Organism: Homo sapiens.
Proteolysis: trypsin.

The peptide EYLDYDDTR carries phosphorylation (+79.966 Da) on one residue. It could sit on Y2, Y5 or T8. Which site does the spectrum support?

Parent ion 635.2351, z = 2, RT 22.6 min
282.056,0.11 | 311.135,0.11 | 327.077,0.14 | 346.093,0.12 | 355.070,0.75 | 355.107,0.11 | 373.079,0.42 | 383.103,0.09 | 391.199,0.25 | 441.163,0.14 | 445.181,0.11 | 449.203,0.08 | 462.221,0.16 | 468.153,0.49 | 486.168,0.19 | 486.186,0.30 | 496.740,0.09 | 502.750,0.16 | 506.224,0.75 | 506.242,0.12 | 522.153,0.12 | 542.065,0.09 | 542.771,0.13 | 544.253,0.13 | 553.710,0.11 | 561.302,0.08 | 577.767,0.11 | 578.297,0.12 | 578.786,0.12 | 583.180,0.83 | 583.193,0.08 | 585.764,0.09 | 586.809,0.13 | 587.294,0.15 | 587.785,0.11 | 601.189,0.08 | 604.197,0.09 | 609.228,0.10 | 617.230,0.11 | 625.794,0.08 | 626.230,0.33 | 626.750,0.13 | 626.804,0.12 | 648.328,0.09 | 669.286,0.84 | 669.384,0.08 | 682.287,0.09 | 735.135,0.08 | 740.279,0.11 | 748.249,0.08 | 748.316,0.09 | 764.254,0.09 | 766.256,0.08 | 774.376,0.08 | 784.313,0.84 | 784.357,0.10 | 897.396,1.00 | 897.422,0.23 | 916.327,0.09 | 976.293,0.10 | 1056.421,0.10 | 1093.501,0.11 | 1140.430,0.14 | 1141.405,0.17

ion(s): y5 at 669.286, y6 at 784.313 and y7 at 897.396 | fits: Y2 | does not fit: Y5. The ions y5 at 669.286, y6 at 784.313 and y7 at 897.396 fit Y2 and not T8. The modification is placed on Y2, which gives EY(ph)LDYDDTR.

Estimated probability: 99%
Peak annotations:
b2-H2O: 355.070
b2: 373.079
y3: 391.199
y7^2+: 449.203
b3-H2O: 468.153
b3: 486.168
y4: 506.224
b4-H2O: 583.180
b4: 601.189
prec-H2O^2+: 626.230
y5: 669.286
b5: 764.254
y6: 784.313
y7: 897.396
b7-H2O: 976.293
y8: 1140.430